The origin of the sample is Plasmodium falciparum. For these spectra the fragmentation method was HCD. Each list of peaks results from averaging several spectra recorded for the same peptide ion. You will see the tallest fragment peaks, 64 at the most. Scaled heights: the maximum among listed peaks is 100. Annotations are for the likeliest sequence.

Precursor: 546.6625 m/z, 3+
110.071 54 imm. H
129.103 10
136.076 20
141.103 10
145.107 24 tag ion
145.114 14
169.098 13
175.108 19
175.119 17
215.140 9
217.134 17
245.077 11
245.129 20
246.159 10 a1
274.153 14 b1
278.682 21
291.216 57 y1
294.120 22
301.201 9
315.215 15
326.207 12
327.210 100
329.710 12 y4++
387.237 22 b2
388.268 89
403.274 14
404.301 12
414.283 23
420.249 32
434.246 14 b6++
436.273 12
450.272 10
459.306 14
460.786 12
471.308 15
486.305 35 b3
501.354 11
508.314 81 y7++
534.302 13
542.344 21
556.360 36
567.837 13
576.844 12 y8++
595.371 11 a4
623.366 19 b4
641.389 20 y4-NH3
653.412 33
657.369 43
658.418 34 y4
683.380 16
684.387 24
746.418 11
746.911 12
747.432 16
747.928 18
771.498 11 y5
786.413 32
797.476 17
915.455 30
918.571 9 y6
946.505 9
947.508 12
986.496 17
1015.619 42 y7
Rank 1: (+144.10)-EIVHPFIPNRK(+144.10), high
Calculated monoisotopic mass: 1636.9657 Da | Share of listed intensity explained: 33%